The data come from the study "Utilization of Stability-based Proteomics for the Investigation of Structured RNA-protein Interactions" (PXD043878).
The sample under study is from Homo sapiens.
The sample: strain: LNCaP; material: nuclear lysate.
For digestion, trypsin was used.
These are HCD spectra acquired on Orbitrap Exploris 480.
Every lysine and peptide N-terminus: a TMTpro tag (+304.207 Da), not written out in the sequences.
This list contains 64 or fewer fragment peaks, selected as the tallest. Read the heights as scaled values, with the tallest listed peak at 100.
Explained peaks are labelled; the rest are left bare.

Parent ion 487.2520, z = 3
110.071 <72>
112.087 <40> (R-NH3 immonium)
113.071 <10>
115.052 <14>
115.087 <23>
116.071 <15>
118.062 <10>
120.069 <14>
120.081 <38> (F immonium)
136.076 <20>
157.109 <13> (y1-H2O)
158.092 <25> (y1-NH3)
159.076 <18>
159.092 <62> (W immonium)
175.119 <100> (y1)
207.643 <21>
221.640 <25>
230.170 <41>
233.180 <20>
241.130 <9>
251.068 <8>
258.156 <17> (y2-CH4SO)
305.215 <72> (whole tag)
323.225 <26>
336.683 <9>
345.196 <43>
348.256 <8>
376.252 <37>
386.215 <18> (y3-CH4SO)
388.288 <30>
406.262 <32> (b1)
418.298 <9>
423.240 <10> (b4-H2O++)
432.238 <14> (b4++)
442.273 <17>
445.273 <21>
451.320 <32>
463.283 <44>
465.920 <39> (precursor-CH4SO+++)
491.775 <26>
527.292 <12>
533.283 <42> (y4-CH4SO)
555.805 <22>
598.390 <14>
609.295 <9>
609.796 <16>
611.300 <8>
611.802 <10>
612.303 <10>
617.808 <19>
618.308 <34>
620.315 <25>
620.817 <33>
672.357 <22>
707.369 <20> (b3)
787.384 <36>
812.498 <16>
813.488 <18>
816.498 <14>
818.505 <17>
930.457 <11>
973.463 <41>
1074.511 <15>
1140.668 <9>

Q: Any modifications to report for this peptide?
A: Reportable modification: yes; oxidation on M7.

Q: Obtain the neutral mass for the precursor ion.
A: Applying (m/z − 1.00728) × 3 yields 1458.734 Da.

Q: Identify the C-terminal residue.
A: Arginine, R.

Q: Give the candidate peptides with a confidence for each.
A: TWDRFQM(+15.99)R
Estimated confidence: 98%

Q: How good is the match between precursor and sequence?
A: Since the calculated m/z is 487.2527, the error works out to -1.4 ppm.

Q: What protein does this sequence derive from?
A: Small ribosomal subunit protein uS10 (RPS20, P60866), residues 76 to 83.